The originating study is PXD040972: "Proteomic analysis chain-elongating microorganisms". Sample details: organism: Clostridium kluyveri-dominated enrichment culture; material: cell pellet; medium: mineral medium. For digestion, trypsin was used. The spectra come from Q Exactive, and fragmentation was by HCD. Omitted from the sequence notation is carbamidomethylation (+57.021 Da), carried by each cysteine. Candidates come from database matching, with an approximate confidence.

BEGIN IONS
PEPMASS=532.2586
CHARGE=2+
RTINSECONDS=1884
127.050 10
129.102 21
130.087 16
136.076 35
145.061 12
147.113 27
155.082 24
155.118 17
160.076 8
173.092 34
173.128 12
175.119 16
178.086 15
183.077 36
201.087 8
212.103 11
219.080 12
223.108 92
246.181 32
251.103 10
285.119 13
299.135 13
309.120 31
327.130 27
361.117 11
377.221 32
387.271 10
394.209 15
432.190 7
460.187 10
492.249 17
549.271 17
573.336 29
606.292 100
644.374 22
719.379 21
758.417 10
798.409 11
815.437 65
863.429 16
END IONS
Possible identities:
#1 EAGSIGGN(+0.98)MVK | almost certain
Modified residues: deamidation on N8
Elemental formula: C43H74N12O17S
Error: +1.0 ppm
Matched intensity: 47%
Bonds covered: 8 of 10
Precursor neutral mass: 1062.503 Da
Fragment annotation:
ion	m/z
y1	147.113
y2	246.181
y3	377.221
y4	492.249
y5	549.271
y6	606.292
y7	719.379
y9	863.429
b2	201.087
y1-H2O	129.102
y1-NH3	130.087
b2-H2O	183.077
b4-H2O	327.130
a2	173.092
GS-H2O internal	127.050
GS internal	145.061
GGN(+0.98)M internal	361.117